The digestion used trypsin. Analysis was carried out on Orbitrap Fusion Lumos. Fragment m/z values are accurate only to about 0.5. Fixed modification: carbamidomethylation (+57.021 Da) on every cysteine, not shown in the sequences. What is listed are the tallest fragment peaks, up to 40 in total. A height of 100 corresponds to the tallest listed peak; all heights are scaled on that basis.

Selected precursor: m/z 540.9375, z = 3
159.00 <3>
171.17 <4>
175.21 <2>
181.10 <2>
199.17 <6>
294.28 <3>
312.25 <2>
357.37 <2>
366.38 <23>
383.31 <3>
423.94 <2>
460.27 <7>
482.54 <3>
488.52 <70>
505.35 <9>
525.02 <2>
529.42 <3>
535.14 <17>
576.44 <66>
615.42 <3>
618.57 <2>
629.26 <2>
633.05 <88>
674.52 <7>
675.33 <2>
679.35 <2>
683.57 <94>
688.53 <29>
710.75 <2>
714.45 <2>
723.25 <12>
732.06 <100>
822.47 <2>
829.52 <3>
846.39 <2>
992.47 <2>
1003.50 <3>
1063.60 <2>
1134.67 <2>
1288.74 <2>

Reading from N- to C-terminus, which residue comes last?
The residue is arginine (R).

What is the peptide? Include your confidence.
GTPTLAAYDVGDRER
Estimated confidence: very high

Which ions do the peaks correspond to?
y1 = 175.21 | y3 = 460.27 | y6++ = 366.38 | y7 = 846.39 | y8++ = 505.35 | y10++ = 576.44 | y11++ = 633.05 | y12++ = 683.57 | y13++ = 732.06 | y13+++ = 488.52 | b2 = 159.00 | y5-NH3 = 615.42 | y6-NH3 = 714.45 | y8-NH3 = 992.47 | y12-H2O++ = 674.52 | precursor-H2O+++ = 535.14

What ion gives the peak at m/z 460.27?
Assignment for m/z 460.27: y3, i.e. the last 3 residues (RER), charge 1+.

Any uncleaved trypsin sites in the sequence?
1, after R13.

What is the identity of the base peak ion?
The peak at m/z 732.06 belongs to y13++, i.e. the last 13 residues (PTLAAYDVGDRER), charge 2+.